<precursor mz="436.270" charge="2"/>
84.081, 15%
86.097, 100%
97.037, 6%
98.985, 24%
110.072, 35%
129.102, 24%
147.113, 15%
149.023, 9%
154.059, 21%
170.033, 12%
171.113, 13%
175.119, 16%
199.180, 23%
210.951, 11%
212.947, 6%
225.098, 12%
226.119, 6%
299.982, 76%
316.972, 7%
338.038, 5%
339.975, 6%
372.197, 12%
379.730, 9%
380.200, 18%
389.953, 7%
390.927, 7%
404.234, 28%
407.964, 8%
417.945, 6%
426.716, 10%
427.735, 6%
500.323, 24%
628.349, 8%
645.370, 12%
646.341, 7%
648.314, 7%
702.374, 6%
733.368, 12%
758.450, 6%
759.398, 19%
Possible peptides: {"IIQQNKK": "55%", "LLQQNKK": "20%", "LIDRLNK": "15%"}
Precursor neutral mass: 870.525 Da
Explained peaks for the first candidate: 84.081 imm. K-NH3; 86.097 imm. L/I; 129.102 y1-H2O; 147.113 y1; 199.180 a2; 379.730 y6^2; 628.349 y5-NH3; 645.370 y5; 758.450 y6

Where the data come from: Biological source: Homo sapiens. Whole-cell lysates of DIPG cells immunoprecipitated with anti-Flag affinity gel, eluates run on SDS-PAGE, Coomassie-stained bands excised, in-gel digested and analysed by LC-MS/MS on a Q Exactive HF; database search against human UniProt at 1% FDR. The sample: material: anti-Flag immunoprecipitate from whole-cell lysate; extract: Flag affinity pull-down, SDS-PAGE gel bands. The digesting enzyme was trypsin. Mass spectrometer: Q Exactive HF. Fragmentation method: HCD.